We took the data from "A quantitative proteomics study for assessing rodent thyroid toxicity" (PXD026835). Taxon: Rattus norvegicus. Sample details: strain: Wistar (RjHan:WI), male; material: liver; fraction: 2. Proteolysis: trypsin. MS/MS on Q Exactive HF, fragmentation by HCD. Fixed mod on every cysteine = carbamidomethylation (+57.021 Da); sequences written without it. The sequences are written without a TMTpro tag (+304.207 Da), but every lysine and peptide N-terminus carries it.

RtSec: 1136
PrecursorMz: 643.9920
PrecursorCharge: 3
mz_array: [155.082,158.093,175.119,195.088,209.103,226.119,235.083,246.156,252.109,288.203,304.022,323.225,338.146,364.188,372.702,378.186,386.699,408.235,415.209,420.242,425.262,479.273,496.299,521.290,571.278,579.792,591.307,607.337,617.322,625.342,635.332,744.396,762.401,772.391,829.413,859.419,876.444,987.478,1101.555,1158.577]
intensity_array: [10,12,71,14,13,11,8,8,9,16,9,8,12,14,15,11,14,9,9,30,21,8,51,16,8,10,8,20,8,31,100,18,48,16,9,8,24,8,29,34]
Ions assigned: y1 175.119, y2 288.203, y3 425.262, y4 496.299, y5 625.342, y6 762.401, y7 876.444, y9 1101.555, y10 1158.577, y10^2+ 579.792, b1 420.242, b2 521.290, b3 635.332, b4 772.391, b4^2+ 386.699, b5 829.413, b5^2+ 415.209, y1-17 158.093, y3-17 408.235, y4-17 479.273, y6-18 744.396, y6-18^2+ 372.702, y7-17 859.419, y8-17 987.478, y10-17^2+ 571.278, b3-18 617.322, b4-17^2+ 378.186, a3 607.337, int. GP 155.082, int. HG 195.088, int. AH 209.103, int. PQ 226.119, int. NH 252.109, int. HEA 338.146
Candidate peptides:
1) DTNHGPQNHEAHLR [very strong]
PTMs: only the fixed ones | Molecular formula: C74[13C]7H125N27[15N]2O26 | Calculated monoisotopic mass: 1928.9526 Da | Error: +0.8 ppm | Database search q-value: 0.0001